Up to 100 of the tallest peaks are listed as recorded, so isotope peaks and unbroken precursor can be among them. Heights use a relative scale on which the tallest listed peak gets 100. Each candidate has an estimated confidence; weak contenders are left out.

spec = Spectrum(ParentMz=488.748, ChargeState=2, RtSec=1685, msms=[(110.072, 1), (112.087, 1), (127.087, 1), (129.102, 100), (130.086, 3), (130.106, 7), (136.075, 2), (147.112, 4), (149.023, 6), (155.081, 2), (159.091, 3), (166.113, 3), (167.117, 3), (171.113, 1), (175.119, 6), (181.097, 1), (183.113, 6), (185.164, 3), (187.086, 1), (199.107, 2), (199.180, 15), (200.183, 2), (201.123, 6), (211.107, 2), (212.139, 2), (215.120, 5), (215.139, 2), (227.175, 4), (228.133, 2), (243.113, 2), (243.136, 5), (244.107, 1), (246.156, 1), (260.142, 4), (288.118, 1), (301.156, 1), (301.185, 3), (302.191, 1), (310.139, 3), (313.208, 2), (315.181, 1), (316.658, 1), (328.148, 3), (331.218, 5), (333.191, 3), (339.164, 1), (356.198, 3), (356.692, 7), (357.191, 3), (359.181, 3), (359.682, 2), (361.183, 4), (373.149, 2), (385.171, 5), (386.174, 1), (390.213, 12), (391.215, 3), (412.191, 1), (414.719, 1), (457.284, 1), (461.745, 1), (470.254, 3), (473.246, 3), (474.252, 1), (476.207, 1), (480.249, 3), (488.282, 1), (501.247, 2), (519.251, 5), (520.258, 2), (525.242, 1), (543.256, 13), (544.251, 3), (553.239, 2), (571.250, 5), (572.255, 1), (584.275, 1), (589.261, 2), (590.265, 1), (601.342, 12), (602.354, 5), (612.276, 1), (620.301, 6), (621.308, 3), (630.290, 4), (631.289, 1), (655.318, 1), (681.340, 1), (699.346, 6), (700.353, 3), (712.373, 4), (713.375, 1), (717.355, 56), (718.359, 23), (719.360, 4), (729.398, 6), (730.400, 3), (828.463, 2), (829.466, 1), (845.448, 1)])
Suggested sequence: MKPTEGWK (near certain)
PTMs: none
Intensity explained: 59%
Source protein: Phostensin (PPP1R18, Q6NYC8)
Position in protein: 326-333
Organism: Homo sapiens
Neutral mass: 975.481 Da
Order not fixed by the main ion series: none
Explained peaks: 129.102 -> y(1)-H2O; 130.086 -> y(1)-NH3; 130.106 -> y(1)-H2O iso1; 147.112 -> y(1); 159.091 -> immonium W; 243.113 -> b(2)-NH3; 260.142 -> b(2); 288.118 -> int(TEG); 310.139 -> int(PTE-H2O); 315.181 -> y(2)-H2O; 328.148 -> int(PTE); 333.191 -> y(2); 359.181 -> y(6) 2+; 359.682 -> y(6) 2+ iso1; 373.149 -> int(EGW); 385.171 -> int(PTEG); 386.174 -> int(PTEG) iso1; 390.213 -> y(3); 391.215 -> y(3) iso1; 414.719 -> y(7)-NH3 2+; 501.247 -> y(4)-H2O; 519.251 -> y(4); 520.258 -> y(4) iso1; 571.250 -> int(PTEGW); 572.255 -> int(PTEGW) iso1; 620.301 -> y(5); 621.308 -> y(5) iso1; 699.346 -> y(6)-H2O; 700.353 -> y(6)-H2O iso1; 717.355 -> y(6); 718.359 -> y(6) iso1; 719.360 -> y(6) iso2; 845.448 -> y(7)

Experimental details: Sample: Homo sapiens. The spectra were recorded with HCD fragmentation.